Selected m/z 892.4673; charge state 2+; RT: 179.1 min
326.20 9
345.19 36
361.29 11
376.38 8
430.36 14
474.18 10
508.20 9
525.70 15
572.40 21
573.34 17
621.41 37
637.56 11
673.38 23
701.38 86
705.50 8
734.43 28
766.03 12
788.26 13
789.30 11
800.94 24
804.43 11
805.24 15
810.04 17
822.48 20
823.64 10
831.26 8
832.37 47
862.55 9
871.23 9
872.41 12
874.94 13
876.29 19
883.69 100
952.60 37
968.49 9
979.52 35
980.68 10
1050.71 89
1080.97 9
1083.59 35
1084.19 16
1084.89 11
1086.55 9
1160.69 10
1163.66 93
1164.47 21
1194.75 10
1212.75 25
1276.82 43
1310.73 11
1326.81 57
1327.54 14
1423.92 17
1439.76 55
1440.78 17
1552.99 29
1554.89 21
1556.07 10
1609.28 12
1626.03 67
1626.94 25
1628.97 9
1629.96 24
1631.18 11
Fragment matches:
883.69 → p-H2O(2+)
1163.66 → b8
1050.71 → b7
701.38 → b4
1326.81 → y11
1439.76 → y12
832.37 → b5
1276.82 → b9
621.41 → y5
952.60 → y8
345.19 → b1
1083.59 → y9
979.52 → b6
1552.99 → b11
734.43 → y6
1212.75 → y10
673.38 → a4
572.40 → b3
1164.47 → b8 M+1
1423.92 → b10
1440.78 → y12 M+1
430.36 → a2
361.29 → y3
804.43 → a5
1194.75 → y10-H2O
980.68 → b6 M+1
508.20 → y4
Candidate: [TMT6plex]-DLNEMFAILFEGR [99%]
PTMs: a TMT 6/10/11-plex tag on the N-terminus; Theoretical neutral mass: 1782.9177 Da; Precursor error: +1.3 ppm; Explained intensity: 65%; Bond coverage: 11 of 12; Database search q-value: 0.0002; Species: Paratrimastix pyriformis; Order not fixed by the main ion series: G12-R13

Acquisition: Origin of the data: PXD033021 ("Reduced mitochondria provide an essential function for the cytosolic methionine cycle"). The origin of the sample is Paratrimastix pyriformis. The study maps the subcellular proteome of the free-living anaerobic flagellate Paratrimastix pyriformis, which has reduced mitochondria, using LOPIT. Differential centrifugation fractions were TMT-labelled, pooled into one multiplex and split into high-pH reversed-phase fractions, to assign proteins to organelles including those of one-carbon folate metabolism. Sample conditions: material: cells; tmt channels: differential centrifugation subcellular fractions (LOPIT). Proteolytic enzyme: trypsin. Instrument = Orbitrap Fusion; fragmentation = CID. Fragment m/z values are accurate only to about 0.5.